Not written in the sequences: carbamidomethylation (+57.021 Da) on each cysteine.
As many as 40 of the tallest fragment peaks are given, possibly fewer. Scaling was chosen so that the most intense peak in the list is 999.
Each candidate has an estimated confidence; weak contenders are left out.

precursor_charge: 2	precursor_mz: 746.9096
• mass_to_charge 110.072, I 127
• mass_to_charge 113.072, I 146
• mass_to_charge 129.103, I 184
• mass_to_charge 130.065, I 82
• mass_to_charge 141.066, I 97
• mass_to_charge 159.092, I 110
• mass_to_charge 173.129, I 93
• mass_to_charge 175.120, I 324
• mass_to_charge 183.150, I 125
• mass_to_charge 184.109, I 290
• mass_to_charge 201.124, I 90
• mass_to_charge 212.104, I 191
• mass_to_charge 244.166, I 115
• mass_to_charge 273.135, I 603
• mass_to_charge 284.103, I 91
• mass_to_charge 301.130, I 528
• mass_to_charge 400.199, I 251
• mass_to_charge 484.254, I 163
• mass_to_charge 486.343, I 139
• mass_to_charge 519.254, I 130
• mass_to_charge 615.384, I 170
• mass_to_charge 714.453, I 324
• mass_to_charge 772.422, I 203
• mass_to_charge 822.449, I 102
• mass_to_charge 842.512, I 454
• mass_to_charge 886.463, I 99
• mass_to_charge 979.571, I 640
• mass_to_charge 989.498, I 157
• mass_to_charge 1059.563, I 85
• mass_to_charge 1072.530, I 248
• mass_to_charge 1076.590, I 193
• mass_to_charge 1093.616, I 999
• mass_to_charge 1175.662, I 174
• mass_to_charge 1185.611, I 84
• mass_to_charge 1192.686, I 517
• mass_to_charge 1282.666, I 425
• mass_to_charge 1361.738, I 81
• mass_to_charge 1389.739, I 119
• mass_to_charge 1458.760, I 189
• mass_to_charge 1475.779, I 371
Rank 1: NWVNHQVEVIVR
Match probability: 90%
Elemental formula: C67H105N21O18 | Error: +6.7 ppm | Intensity explained: 60% | Cleavages seen: 8 of 11 | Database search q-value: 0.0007 | From protein: DNA gyrase subunit A (gyrA2, A0ABY3Z2N0) | Residues: 377-388 | Order taken from the database: N1-W2, V9-V11
Fragment assignments:
- y1, 175.12
- y4, 486.34
- y5, 615.38
- y6, 714.45
- y7, 842.51
- y8, 979.57
- y9, 1093.62
- y10, 1192.69
- b2, 301.13
- b3, 400.20
- y9-NH3, 1076.59
- y10-NH3, 1175.66
- y11-NH3, 1361.74
- b2-NH3, 284.10
- a2, 273.14
- imm H, 110.07
- imm W, 159.09

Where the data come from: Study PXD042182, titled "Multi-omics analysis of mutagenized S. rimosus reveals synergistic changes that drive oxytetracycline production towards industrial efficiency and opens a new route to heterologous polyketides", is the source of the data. Species sampled: Streptomyces rimosus subsp. rimosus. For digestion, trypsin was used. The instrument in this experiment was Q Exactive HF. Note that fragments of known charge are reported as if singly charged.